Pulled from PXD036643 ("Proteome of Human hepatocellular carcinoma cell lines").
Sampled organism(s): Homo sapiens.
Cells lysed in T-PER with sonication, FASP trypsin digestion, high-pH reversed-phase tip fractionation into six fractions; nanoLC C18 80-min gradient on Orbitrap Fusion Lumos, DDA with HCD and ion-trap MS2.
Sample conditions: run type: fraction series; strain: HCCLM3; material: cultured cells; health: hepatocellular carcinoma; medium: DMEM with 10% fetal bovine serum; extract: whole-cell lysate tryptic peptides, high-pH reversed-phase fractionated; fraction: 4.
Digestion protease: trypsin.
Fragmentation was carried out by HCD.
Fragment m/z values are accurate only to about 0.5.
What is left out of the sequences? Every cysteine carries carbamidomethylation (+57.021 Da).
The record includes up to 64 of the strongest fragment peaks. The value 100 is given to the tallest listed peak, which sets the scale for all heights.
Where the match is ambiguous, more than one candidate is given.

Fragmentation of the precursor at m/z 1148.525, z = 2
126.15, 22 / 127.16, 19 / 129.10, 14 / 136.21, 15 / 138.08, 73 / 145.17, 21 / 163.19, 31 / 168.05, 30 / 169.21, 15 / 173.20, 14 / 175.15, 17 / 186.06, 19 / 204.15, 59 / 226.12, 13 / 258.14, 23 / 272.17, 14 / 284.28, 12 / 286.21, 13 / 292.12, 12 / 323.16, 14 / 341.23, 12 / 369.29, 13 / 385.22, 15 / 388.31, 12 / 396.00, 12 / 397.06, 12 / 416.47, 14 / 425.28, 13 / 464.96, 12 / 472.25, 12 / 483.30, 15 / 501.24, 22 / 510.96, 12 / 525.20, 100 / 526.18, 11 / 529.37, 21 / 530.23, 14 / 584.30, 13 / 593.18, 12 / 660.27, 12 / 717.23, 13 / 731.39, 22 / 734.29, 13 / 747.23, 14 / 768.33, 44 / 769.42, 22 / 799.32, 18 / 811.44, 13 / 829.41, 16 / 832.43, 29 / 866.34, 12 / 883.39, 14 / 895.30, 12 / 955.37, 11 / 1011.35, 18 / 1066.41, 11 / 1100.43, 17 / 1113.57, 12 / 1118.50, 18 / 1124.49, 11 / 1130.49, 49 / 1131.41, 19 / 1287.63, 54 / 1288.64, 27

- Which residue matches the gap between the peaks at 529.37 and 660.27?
  Here the gap is 130.90, a match for methionine (M) with its residue mass of 131.04.

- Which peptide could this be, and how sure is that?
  {"DKDGLMYWYQLDQDHNVR": "99%"}

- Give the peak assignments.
  * 136.21 = imm Y
* 175.15 = y1
* 226.12 = b2-18
* 341.23 = b3-18
* 388.31 = y3
* 501.24 = a5
* 525.20 = y4
* 526.18 = y4 M+1
* 529.37 = b5
* 660.27 = b6
* 768.33 = y6
* 769.42 = y6 M+1
* 866.34 = y7-17
* 883.39 = y7
* 1124.49 = y9
* 1287.63 = y10
* 1288.64 = y10 M+1